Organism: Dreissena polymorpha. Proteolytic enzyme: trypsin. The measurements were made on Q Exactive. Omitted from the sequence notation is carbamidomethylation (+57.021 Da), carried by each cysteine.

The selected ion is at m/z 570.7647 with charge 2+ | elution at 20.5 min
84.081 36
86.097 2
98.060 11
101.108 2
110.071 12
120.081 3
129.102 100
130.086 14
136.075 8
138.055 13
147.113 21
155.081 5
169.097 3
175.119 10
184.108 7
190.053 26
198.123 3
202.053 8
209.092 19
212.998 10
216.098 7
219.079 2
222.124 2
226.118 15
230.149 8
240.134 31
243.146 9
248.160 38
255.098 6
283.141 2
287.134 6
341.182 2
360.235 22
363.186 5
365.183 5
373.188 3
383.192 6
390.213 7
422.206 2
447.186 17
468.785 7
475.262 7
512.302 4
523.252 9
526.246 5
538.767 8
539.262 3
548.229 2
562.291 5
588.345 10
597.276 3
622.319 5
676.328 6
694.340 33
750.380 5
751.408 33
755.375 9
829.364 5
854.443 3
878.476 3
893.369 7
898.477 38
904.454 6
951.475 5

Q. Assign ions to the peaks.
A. y(1) +K (147.113); y(2) +T (248.160); y(3) +D (363.186); y(4) +Y (526.246); y(6) +PA (694.340); y(8) +EK (951.475); b(1) +(ac)-M(ox) (190.053); b(3) +EK (447.186); b(7) (893.369); y(1)-H2O (129.102); y(1)-NH3 (130.086); y(2)-H2O (230.149); y(6)-H2O (676.328); b(2)-CH4SO (255.098); b(3)-CH4SO (383.192); precursor-CH4SO^2 (538.767); imm. K-NH3 (84.081); imm. K (101.108); imm. Y (136.075)

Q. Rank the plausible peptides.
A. {"(ac)-M(ox)EKPAYDTK": "99%"}